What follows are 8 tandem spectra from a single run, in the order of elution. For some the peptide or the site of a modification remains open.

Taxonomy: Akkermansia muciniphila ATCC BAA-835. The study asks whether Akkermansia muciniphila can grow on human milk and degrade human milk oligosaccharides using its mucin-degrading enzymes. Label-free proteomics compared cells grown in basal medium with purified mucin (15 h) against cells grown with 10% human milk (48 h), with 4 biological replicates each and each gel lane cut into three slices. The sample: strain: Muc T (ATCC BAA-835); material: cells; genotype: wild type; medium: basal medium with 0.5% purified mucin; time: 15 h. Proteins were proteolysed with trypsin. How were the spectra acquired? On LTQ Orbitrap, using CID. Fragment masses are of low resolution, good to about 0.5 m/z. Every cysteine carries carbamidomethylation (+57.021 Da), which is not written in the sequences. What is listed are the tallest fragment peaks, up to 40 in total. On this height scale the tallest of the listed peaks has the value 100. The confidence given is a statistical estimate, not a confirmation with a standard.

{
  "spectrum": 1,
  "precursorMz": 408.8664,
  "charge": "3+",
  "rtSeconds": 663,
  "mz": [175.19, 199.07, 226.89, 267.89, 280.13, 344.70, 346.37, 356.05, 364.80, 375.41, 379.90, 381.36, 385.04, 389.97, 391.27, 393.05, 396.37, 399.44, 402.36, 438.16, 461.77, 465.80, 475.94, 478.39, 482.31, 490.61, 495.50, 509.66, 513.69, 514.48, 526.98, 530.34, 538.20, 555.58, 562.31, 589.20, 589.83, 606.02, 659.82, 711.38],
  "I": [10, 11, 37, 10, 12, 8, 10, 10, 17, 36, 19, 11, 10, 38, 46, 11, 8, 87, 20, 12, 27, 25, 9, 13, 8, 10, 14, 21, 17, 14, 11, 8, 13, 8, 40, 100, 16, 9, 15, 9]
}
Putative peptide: not identified

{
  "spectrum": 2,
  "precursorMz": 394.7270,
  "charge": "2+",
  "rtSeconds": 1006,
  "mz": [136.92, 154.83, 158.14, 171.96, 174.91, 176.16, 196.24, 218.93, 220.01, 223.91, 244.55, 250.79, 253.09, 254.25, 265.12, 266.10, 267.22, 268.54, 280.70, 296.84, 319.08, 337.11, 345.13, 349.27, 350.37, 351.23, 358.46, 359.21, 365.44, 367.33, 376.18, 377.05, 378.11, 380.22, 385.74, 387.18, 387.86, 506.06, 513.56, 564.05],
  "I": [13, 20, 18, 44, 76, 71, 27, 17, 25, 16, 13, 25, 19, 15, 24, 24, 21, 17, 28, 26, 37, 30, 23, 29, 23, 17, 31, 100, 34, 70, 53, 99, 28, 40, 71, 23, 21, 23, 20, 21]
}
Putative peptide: no reliable match

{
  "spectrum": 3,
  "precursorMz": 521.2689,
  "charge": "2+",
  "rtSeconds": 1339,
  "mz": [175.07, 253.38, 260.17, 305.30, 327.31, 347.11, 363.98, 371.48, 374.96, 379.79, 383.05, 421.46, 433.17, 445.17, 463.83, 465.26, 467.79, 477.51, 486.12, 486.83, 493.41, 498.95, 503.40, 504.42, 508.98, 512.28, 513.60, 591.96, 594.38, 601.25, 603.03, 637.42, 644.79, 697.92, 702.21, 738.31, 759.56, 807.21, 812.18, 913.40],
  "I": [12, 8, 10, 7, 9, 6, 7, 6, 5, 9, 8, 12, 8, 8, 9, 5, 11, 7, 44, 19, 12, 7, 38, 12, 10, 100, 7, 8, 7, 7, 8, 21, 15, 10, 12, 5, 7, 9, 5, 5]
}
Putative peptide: unknown

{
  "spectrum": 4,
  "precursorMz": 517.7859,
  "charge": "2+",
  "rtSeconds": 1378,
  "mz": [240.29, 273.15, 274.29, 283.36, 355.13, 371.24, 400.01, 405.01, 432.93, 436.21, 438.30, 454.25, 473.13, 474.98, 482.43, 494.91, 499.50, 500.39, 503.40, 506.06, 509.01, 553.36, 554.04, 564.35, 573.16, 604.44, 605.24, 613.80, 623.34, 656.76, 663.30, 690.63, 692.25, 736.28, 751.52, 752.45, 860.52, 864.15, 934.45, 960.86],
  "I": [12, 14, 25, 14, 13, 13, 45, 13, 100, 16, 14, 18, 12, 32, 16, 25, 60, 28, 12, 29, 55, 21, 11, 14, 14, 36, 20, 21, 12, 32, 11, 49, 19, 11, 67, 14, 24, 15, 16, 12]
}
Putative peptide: GILFEDGKR, probability 75%
What each peak is: y7++ = 432.93; y6 = 751.52; prec-H2O++ = 509.01; y5 = 604.44; y4 = 474.98; b8 = 860.52; y6 13C = 752.45

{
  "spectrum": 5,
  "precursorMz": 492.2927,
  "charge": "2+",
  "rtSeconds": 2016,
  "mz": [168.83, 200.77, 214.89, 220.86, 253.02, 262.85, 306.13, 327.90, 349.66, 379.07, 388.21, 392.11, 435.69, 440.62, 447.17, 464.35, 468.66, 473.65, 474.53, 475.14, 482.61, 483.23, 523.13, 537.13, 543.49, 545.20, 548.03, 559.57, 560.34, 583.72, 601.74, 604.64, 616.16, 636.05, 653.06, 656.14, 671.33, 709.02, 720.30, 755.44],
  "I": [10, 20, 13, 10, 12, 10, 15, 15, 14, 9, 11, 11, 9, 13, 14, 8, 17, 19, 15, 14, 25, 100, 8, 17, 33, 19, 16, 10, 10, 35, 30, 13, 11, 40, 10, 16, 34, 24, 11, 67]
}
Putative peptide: LDVLPDALK, probability 70%
What each peak is: prec-H2O++ = 483.23; y7 = 755.44; y5 = 543.49; y6 = 656.14; b3 = 327.90; b6 = 653.06; y8++ = 435.69

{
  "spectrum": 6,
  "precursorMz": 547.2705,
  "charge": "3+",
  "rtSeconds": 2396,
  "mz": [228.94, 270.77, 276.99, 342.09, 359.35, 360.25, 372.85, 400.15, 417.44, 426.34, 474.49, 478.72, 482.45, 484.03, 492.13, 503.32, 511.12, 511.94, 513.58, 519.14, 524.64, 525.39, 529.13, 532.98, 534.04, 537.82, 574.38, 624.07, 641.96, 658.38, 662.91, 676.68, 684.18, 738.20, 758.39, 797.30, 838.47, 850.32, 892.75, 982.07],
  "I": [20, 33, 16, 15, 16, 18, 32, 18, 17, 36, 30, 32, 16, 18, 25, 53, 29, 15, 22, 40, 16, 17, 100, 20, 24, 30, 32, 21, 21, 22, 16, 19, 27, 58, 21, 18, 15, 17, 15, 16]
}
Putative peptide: CLDKACSFLADLAR, probability 30%
What each peak is: y4 = 474.49; y12++ = 684.18; b8++ = 492.13; y6 = 658.38; y3 = 359.35

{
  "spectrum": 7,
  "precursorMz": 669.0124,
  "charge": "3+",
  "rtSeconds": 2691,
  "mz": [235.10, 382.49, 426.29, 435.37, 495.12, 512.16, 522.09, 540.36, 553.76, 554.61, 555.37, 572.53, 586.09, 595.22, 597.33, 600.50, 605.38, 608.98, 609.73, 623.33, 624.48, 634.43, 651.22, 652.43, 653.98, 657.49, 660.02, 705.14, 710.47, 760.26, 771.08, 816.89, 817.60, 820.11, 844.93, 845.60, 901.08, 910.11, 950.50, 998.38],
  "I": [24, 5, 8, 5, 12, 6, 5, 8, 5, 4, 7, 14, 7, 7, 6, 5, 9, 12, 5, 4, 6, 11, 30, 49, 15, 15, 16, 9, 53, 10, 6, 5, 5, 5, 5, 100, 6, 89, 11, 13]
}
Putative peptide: DAEGNVLYTIDLSRPWR, probability 99%
What each peak is: y14++ = 845.60; y15++ = 910.11; y11++ = 710.47; b12++ = 652.43; y10++ = 653.98; y9++ = 572.53; y12++ = 760.26; b6 = 586.09; y4-NH3 = 597.33; y15-H2O++ = 901.08; y8++ = 522.09; y13++ = 816.89

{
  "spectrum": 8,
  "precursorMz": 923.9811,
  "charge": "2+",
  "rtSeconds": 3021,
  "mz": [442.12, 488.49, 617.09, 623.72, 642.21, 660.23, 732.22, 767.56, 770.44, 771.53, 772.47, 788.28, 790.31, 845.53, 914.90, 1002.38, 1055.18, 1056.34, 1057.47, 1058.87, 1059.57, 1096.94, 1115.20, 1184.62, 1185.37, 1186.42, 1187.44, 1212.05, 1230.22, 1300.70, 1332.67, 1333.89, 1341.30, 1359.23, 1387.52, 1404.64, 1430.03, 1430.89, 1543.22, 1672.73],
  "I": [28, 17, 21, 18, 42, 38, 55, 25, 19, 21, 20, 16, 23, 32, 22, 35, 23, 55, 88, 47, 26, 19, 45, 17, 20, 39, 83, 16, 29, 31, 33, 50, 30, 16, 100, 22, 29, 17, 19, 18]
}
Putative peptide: no peptide assigned